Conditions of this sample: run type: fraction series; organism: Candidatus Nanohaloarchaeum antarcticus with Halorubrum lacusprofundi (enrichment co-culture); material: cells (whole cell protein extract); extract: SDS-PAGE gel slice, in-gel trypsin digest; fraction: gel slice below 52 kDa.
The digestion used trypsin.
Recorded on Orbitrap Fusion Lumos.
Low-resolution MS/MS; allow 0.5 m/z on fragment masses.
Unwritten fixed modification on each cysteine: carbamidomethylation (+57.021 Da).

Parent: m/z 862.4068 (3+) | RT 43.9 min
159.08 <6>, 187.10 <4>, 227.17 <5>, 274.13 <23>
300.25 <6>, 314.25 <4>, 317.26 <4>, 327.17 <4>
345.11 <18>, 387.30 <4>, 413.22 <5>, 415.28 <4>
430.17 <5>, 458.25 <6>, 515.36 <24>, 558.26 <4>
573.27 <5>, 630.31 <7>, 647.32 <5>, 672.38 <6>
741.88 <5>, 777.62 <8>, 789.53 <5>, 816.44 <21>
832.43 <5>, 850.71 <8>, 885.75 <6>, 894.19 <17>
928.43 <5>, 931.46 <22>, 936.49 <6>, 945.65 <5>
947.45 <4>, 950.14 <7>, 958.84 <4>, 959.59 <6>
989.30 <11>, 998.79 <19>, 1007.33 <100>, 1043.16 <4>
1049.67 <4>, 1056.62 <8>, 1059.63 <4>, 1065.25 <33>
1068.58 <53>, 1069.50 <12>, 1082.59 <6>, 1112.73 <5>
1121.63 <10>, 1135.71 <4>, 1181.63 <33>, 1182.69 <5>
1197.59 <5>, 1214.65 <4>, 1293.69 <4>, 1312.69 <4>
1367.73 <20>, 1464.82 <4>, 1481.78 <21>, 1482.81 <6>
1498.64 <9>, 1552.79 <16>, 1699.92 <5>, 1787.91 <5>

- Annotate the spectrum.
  {"y3": 387.30, "y5": 515.36, "y6": 630.31, "y7": 816.44, "y8": 931.46, "y9": 1068.58, "y10": 1181.63, "y11": 1367.73, "y12": 1481.78, "y13": 1552.79, "y14": 1699.92, "y14^2": 850.71, "y15^2": 894.19, "y17^2": 1007.33, "b4": 345.11, "b6": 573.27, "y12-NH3": 1464.82, "y17-NH3^2": 998.79, "b4-H2O": 327.17, "a4": 317.26, "b3 or y2": 274.13, "y9 13C": 1069.50, "y10 13C": 1182.69, "y12 13C": 1482.81}

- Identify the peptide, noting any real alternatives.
  SADALDPESFANWLHDWDGAIVR (0.99)

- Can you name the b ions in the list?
  b4 and b6.

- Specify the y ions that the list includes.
  y3, y5, y6, y7, y8, y9, y10, y11, y12, y13, y14, y15 and y17.

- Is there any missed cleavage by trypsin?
  There are none.

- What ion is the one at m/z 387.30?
  The annotation at m/z 387.30 is y3, which stands for the last 3 residues (IVR), charge 1+.